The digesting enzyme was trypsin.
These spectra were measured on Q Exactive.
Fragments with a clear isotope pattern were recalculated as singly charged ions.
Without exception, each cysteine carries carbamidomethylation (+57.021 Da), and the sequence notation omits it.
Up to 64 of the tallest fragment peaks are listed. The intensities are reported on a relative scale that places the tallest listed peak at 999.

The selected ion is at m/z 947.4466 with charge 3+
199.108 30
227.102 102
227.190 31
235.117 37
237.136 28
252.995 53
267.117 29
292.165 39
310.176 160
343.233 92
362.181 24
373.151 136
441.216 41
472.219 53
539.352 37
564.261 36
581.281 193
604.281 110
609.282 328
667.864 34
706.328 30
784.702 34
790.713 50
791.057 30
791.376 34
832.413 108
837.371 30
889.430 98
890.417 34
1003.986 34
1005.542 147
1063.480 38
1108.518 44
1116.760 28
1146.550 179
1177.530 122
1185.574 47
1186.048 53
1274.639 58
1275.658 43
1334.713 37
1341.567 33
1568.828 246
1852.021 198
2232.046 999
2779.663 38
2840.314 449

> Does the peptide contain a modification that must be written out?
None to report.

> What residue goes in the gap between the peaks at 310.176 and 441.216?
They sit 131.040 apart, and that matches methionine (M) (residue mass 131.040).

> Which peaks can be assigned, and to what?
310.18 (y2 +YK) | 441.22 (y3 +M) | 604.28 (y4 +Y) | 1146.55 (y9) | 1274.64 (y10 +K) | 832.41 (y13^2+ +PEY) | 889.43 (y14^2+ +N) | 2232.05 (y18) | 373.15 (b3 +GEW) | 472.22 (b4 +V) | 609.28 (b5 +H) | 706.33 (b6 +P) | 1063.48 (b9 +EID) | 1177.53 (b10 +N) | 292.17 (y2-H2O) | 581.28 (a5) | 2840.31 (parent) | 199.11 (internal PE-CO) | 227.10 (internal PE) | 235.12 (internal HP) | 237.14 (internal VH)

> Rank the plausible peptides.
GEWVHPEIDNPEYKADDKLYMYK
Chance of being right: 99%

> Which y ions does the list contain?
y2, y3, y4, y9, y10, y13, y14 and y18.

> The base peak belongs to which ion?
The ion observed at m/z 2232.046 is y18. It represents the last 18 residues (PEIDNPEYKADDKLYMYK), charge 1+.

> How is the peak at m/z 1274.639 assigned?
The peak at m/z 1274.639 is y10: the last 10 residues (KADDKLYMYK), charge 1+.

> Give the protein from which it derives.
Calreticulin (NEMVEDRAFT_v1g61368, A7RK57), residues 258 to 280.